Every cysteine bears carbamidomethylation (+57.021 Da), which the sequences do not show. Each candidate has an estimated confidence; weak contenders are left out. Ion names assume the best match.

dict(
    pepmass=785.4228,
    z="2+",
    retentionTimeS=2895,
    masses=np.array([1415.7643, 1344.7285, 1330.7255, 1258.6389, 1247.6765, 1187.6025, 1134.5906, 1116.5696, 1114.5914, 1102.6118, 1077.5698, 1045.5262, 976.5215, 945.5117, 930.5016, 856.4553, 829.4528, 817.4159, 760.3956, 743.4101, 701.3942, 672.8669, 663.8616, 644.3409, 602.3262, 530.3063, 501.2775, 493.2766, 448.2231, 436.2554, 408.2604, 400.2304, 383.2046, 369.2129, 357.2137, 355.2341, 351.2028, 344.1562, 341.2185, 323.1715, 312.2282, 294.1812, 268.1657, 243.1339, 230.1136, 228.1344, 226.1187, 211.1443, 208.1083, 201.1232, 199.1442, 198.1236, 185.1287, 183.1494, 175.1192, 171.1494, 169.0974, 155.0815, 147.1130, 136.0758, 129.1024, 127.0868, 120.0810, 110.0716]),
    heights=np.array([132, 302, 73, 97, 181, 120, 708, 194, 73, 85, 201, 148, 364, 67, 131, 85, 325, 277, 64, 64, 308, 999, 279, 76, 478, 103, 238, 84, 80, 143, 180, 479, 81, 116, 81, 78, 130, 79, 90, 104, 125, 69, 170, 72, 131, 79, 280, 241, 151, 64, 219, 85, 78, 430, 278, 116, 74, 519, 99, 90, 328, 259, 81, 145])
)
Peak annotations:
175.1192 y1+ +R
400.2304 y3+ +PQ
501.2775 y4+ +T
602.3262 y5+ +T
701.3942 y6+ +V
829.4528 y7+ +Q
976.5215 y8+ +F
1077.5698 y9+ +T
1134.5906 y10+ +G
1247.6765 y11+ +L
1344.7285 y12+ +P
672.8669 y12++
1415.7643 y13+ +A
155.0815 b2+ +GP
226.1187 b3+ +A
323.1715 b4+ +P
436.2554 b5+ +L
493.2766 b6+ +G
383.2046 y3-NH3+
1116.5696 y10-H2O+
663.8616 y12-H2O++
208.1083 b3-H2O+
127.0868 a2+
198.1236 a3+
408.2604 a5+
169.0974 PA internal
183.1494 PL-CO internal
201.1232 VT internal
211.1443 PL internal
228.1344 QV internal
268.1657 PLG internal
369.2129 PLGT internal
644.3409 PLGTFQ internal
120.0810 Imm-F
Candidates:
* GPAPLGTFQVTTPQR: 99%
Chemical formula: C70H112N20O21
Bonds covered: 12 of 14
From protein: Delta(14)-sterol reductase LBR (Lbr, Q3U9G9)
Residues: 201-215
Protein's organism: Mus musculus

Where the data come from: organism=Mus musculus. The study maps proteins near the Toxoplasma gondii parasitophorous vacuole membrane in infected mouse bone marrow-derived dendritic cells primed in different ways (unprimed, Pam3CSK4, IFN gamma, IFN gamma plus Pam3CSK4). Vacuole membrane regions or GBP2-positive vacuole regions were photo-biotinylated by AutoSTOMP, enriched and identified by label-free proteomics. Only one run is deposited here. The sample: strain: T. gondii ME49 expressing GFP and luciferase; material: bone marrow-derived dendritic cells; treatment: Toxoplasma gondii infection; time: 2 h post-infection. Protease used: trypsin. Instrument: Q Exactive HF, HCD.